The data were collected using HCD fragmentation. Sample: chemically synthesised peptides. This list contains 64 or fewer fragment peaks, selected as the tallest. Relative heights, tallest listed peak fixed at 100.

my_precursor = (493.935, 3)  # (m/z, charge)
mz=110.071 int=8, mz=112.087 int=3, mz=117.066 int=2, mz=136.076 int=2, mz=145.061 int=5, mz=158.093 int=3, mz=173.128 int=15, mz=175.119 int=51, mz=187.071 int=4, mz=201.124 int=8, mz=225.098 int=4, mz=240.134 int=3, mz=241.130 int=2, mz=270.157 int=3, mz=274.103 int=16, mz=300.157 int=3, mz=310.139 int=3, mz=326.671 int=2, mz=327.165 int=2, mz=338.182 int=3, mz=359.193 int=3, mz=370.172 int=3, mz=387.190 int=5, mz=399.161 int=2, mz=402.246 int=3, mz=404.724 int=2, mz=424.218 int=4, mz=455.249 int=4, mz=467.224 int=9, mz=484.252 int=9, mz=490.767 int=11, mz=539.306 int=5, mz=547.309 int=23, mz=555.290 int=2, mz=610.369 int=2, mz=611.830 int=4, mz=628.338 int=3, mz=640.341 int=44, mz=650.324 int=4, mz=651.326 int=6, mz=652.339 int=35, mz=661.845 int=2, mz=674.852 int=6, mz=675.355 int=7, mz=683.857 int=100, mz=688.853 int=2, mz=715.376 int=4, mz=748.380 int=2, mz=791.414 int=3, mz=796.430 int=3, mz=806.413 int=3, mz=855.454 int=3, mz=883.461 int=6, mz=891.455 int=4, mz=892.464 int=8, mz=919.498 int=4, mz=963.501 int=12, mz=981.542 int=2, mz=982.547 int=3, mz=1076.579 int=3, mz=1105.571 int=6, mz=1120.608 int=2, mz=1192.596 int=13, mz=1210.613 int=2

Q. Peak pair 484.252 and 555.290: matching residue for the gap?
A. Observed difference: 71.038. Matching residue: alanine (A). Residue mass: 71.037.

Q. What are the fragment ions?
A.
y1 +R	175.119
y4 +PPD	484.252
y5 +A	555.290
y6 +P	652.339
y6 2+	326.671
y7 2+ +R	404.724
y8 2+ +T	455.249
y9 2+ +A	490.767
y11 2+ +EI	611.830
y12 2+ +G	640.341
y13 2+ +S	683.857
b2 +IS	201.124
b4 +GE	387.190
b11 2+	547.309
y1-NH3	158.093
y3-NH3	370.172
y4-NH3	467.224
y7-NH3	791.414
y8-NH3	892.464
y9-NH3	963.501
y13-H2O 2+	674.852
b3-H2O	240.134
b11-NH3	1076.579
a2	173.128
a4	359.193
int SG-CO	117.066
int SG	145.061
int GE	187.071
int SGE	274.103
int GEI	300.157
int PPD	310.139
R-NH3 immonium	112.087
y13-H2O 2+ isotope	675.355

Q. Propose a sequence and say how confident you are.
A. ISGEIATRPAPPDR (firm)

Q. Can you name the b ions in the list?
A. b2, b4 and b11.

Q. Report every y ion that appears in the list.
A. y1, y4, y5, y6, y7, y8, y9, y11, y12 and y13.